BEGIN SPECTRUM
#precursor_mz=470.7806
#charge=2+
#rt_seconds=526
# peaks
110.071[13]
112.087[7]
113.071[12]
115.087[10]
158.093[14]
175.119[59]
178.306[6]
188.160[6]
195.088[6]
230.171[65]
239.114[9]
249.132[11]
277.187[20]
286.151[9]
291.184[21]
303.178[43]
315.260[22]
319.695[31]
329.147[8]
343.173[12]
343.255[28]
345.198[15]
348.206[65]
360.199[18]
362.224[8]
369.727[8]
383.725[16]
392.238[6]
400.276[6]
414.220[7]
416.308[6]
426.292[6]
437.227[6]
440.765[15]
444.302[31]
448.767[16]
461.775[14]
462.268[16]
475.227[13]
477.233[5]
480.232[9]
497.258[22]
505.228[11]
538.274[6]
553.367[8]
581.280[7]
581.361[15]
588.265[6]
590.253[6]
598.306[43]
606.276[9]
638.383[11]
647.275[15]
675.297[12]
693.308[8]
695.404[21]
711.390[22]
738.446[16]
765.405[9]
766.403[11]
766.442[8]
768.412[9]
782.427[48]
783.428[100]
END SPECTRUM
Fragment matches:
ion	m/z
b5++	348.206
whole tag	230.171
y1+	175.119
y6+	598.306
y3+	303.178
b2+	444.302
b4++	319.695
b1+	343.255
y5+	497.258
a1+	315.260
b5+	695.404
y4+	360.199
a6+	738.446
p-NH3++	462.268
b6++	383.725
b3+	581.361
y1-NH3+	158.093
p-H2O++	461.775
imm. H	110.071
y4-NH3+	343.173
y5++	249.132
b4+	638.383
y3-NH3+	286.151
int. TH	239.114
y5-NH3+	480.232
a3+	553.367
b6+	766.442
imm. R-NH3	112.087
y6-NH3+	581.280
int. HG	195.088
a2+	416.308
b2-H2O+	426.292
Possible identities: {"(tmt)-LTHGGAR": "99%"}
Modifications: a TMT 6/10/11-plex tag on the N-terminus
Chemical formula: C37[13C]4H70N13[15N]O11
Precursor mass error: +1.4 ppm
Matched intensity: 59%
Backbone bonds with an ion: 6 of 6
Neutral mass: 939.547 Da
Residues whose order the peaks leave open: none

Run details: Sample source (organism): Arabidopsis thaliana. The sample: strain: Col-4; material: seedlings; genotype: wild type; medium: half-strength Murashige and Skoog, 1% sucrose, agar; fraction: 5. Cleavage enzyme: trypsin. The measurements used Orbitrap Fusion Lumos as the mass spectrometer and HCD for fragmentation.